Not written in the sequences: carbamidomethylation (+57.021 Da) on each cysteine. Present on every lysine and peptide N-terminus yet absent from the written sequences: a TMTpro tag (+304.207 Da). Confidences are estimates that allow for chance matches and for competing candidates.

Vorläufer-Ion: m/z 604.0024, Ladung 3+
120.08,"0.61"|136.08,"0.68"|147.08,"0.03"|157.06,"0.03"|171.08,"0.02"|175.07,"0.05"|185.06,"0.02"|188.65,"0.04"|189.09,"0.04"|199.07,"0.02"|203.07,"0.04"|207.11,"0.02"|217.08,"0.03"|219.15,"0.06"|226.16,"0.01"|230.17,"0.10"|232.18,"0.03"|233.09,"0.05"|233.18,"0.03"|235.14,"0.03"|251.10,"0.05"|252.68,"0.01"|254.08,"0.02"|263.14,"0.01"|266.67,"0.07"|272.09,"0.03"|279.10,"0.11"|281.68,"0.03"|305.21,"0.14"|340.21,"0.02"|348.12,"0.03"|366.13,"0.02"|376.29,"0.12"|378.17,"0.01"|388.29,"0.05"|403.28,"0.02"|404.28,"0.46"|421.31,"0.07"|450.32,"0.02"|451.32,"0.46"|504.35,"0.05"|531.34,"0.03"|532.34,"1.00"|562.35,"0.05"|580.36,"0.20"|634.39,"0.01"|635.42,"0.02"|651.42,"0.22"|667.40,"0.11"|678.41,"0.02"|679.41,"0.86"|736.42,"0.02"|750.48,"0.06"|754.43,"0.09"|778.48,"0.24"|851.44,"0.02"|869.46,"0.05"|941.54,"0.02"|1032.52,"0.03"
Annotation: 532.34 is b2 | 679.41 is b3 | 136.08 is Y immonium | 120.08 is F immonium | 404.28 is b1 | 451.32 is y1 | 778.48 is b4 | 651.42 is a3 | 580.36 is y2 | 305.21 is tag ion | 376.29 is a1 | 279.10 is int(YD) | 667.40 is y3 | 754.43 is y4 | 750.48 is a4 | 869.46 is y5 | 562.35 is y2-H2O | 504.35 is a2 | 175.07 is int(SS) | 251.10 is int(YD-CO) | 189.09 is int(SE-CO) | 203.07 is int(DS) | 157.06 is int(SS-H2O) | 217.08 is int(SE) | 1032.52 is y6 | 147.08 is int(SS-CO) | 348.12 is int(YDS-H2O) | 281.68 is y2-H2O²⁺ | 235.14 is int(VY-CO) | 736.42 is y4-H2O | 185.06 is int(DS-H2O) | 851.44 is y5-H2O | 366.13 is int(YDS) | 199.07 is int(SE-H2O) | 941.54 is b5 | 378.17 is int(VYD) | 263.14 is int(VY) | 226.16 is y1²⁺
Best candidate: VQFVYDSSEK, 99%
Mods: only the fixed ones; Theoretical neutral mass: 1808.9806 Da; Precursor error: +2.7 ppm; Intensity explained: 89%; Bonds covered: 9 of 9; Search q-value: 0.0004; Organism: Rattus norvegicus; Precursor neutral mass: 1808.985 Da

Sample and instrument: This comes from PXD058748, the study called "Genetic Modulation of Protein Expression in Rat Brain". organism=Rattus norvegicus. Sample details: material: whole brain. Digestion of the proteins employed trypsin. Recorded with HCD fragmentation (instrument: Orbitrap Fusion).